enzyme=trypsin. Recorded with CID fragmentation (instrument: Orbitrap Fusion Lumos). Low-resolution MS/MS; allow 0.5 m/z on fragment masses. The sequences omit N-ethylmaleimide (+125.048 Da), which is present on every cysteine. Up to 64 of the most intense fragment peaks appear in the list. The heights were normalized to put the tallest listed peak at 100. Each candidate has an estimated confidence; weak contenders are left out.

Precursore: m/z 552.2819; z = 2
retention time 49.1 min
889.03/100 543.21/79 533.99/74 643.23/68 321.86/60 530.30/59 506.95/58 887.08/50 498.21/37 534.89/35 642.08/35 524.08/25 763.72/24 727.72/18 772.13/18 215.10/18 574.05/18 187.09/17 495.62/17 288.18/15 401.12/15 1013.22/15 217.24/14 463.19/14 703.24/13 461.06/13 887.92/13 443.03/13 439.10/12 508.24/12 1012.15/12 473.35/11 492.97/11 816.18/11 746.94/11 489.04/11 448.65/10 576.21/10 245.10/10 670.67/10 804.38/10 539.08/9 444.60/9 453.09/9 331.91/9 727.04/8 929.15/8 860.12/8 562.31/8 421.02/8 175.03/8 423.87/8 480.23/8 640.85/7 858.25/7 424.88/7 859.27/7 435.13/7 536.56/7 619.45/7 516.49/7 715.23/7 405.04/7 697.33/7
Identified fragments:
y1 +R: 175.03
y2 +L: 288.18
y3 +L: 401.12
y4 +E: 530.30
y5 +I: 643.23
y5 2+: 321.86
y6 +E: 772.13
y7 +D: 887.08
b3 +TDD: 331.91
b4 +E: 461.06
b5 +I: 574.05
b6 +E: 703.24
b7 +L: 816.18
b8 +L: 929.15
y7-H2O 2+: 435.13
b4-H2O: 443.03
prec-H2O 2+: 543.21
y7 13C: 887.92
Rank 1: TDDEIELLR
Confidence in the match: 99%
Mods: none; Calculated monoisotopic mass: 1102.5506 Da; Bonds covered: 7 of 8; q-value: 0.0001; Neutral mass: 1102.549 Da